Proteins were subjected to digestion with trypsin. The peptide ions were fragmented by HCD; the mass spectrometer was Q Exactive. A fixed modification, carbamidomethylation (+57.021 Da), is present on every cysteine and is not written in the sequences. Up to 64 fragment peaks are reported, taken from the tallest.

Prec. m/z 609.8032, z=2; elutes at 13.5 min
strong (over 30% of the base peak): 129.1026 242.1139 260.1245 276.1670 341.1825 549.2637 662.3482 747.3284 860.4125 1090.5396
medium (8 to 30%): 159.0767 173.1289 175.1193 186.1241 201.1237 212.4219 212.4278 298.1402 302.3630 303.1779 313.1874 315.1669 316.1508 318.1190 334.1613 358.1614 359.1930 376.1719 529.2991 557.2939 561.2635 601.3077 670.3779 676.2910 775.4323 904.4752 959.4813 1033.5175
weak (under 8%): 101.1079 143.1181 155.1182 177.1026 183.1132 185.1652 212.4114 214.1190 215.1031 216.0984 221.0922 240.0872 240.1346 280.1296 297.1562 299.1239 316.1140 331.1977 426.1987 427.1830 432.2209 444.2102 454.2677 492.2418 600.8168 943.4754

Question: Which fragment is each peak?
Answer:
y1 +R 175.1193
y2 +Q 303.1779
y3 +E 432.2209
y4 +E 561.2635
y5 +D 676.2910
y6 +A 747.3284
y7 +I 860.4125
y8 +V 959.4813
b2 +TG 159.0767
b3 +T 260.1245
b4 +V 359.1930
b3-H2O 242.1139
b4-H2O 341.1825
b5-H2O 454.2677
a4 331.1977
int. ADE 316.1140

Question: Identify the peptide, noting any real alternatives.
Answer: TGTVIADEEQR
Confidence: 0.99

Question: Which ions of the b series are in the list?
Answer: b2, b3 and b4.